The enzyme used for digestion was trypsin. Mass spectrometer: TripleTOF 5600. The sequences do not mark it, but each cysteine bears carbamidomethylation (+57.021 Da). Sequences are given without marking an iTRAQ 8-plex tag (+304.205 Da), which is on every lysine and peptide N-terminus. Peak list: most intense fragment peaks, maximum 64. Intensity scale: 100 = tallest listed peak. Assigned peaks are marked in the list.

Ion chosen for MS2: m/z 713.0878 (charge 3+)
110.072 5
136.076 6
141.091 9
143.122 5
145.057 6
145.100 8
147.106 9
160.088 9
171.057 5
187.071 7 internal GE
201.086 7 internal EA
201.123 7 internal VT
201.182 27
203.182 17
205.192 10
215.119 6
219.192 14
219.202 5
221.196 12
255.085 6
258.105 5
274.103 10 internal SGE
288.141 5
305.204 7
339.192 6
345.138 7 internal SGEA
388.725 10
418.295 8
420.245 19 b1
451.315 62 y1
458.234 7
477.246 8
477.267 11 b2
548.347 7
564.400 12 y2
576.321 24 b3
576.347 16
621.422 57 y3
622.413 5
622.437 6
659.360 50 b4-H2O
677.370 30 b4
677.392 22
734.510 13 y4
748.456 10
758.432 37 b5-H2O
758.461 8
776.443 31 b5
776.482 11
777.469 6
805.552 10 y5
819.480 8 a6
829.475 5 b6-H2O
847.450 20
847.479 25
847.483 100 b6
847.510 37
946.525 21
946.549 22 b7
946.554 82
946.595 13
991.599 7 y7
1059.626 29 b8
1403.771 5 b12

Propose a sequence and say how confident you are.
{"DGVTVAVISGEALGIK": 0.99}

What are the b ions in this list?
b1, b2, b3, b4, b5, b6, b7, b8 and b12.